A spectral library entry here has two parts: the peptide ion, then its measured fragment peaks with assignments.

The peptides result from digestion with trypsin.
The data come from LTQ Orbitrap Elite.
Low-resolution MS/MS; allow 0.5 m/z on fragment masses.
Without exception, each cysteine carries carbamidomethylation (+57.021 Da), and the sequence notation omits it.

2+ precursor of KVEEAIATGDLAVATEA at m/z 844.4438
1469.87: I = 11 (b15+)
1370.29: I = 18
1369.10: I = 21
1299.05: I = 40
1297.84: I = 67 (b13+)
1272.27: I = 16
1199.92: I = 23
1198.73: I = 21 (b12+)
1127.90: I = 25 (b11+)
1080.67: I = 11
1030.23: I = 14
1019.59: I = 40 (y11+ iso1)
1018.70: I = 59 (y11+)
1014.62: I = 20 (b10+)
1000.71: I = 14 (y11-H2O+)
996.78: I = 10 (b10-H2O+)
947.74: I = 40 (y10+)
929.71: I = 27
836.05: I = 11
835.40: I = 45 (parent-H2O++)
830.91: I = 25
829.84: I = 16
827.70: I = 15
826.53: I = 58
825.80: I = 22
824.74: I = 21 (b8-H2O+)
815.93: I = 12
812.74: I = 12
809.07: I = 16
800.43: I = 43
799.75: I = 28
791.12: I = 100
786.24: I = 13
772.94: I = 13
771.50: I = 12
770.29: I = 13
765.25: I = 11
746.44: I = 14
742.76: I = 10
741.49: I = 24 (b7+)
739.72: I = 27
735.53: I = 24
734.71: I = 29
729.38: I = 13
726.52: I = 13
712.43: I = 13
709.81: I = 10
705.59: I = 11
700.66: I = 16
699.32: I = 14
698.54: I = 13
679.06: I = 30
674.46: I = 11 (y7+)
670.45: I = 68 (b6+)
640.48: I = 23
637.66: I = 13
628.61: I = 22
612.39: I = 16
585.32: I = 10
558.45: I = 13
557.36: I = 16 (b5+)
543.53: I = 14
486.31: I = 15 (b4+)
391.33: I = 18 (y4+)
ID confidence: 0.99